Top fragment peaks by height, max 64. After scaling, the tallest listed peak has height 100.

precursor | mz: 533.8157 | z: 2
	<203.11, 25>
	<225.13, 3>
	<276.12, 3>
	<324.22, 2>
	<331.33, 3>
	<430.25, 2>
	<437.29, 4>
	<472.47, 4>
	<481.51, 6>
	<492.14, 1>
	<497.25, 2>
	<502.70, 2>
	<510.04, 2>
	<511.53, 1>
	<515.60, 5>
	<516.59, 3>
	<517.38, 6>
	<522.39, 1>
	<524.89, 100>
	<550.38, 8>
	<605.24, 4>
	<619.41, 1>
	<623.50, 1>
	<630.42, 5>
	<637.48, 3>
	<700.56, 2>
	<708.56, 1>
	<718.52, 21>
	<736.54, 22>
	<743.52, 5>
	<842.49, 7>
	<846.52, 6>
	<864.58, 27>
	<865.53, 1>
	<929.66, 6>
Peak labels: 524.89 = p-H2O++, 864.58 = b(8), 203.11 = y(2), 736.54 = b(7), 718.52 = b(7)-H2O, 550.38 = b(5), 842.49 = y(8), 517.38 = y(5), 929.66 = y(9), 846.52 = b(8)-H2O, 743.52 = y(7), 630.42 = y(6), 437.29 = b(4), 225.13 = b(2), 637.48 = b(6), 331.33 = y(3), 324.22 = b(3), 619.41 = b(6)-H2O, 865.53 = b(8) iso1
Candidate: HSVLISVKPS
P(correct): 99%
Modified residues: none | Calculated mass: 1065.6182 Da | Precursor mass error: -1.3 ppm | Cleavages seen: 8 of 9 | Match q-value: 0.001

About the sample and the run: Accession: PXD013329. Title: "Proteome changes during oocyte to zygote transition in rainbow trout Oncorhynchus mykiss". Taxonomy: Oncorhynchus mykiss. The sample: material: egg; extract: 1% SDS lysate, in-gel trypsin digest. Protein cleavage by trypsin. Mass spectrometer LTQ Orbitrap Elite, fragmentation CID. Fragment m/z values are accurate only to about 0.5.